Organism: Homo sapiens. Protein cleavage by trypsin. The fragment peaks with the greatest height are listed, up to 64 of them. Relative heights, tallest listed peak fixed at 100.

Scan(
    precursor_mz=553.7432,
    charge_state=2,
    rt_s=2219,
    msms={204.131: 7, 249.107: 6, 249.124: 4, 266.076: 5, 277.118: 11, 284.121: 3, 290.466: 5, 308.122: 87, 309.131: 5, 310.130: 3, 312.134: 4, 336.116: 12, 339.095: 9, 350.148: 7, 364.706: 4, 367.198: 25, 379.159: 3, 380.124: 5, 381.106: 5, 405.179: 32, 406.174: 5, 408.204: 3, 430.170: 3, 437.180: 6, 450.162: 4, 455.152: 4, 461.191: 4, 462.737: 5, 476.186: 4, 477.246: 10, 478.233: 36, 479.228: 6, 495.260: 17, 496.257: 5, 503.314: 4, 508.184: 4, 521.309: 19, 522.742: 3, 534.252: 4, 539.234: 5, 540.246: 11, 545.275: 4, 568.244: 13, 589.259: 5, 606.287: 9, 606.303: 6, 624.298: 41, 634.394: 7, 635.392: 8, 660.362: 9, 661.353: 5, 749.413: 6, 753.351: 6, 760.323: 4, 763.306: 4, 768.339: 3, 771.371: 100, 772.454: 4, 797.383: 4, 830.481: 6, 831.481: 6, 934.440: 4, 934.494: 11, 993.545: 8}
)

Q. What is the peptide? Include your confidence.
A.
1. [Carbamidomethyl]-DYFEQYGK (85%)
2. D[Carbamidomethyl]YFEQYGK (5%)
The peaks do not settle the modification site.

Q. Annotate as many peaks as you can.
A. 771.371 -> y6, 308.122 -> a2, 624.298 -> y5, 478.233 -> y4-NH3, 405.179 -> FEQ internal, 367.198 -> y3, 495.260 -> y4, 568.244 -> YFEQ internal, 336.116 -> b2, 277.118 -> FE internal, 477.246 -> y4-H2O, 606.287 -> y5-H2O, 204.131 -> y2, 753.351 -> y6-H2O, 934.440 -> y7, 249.124 -> FE-CO internal

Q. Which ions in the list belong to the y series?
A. y2, y3, y4, y5, y6 and y7.

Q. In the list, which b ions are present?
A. b2.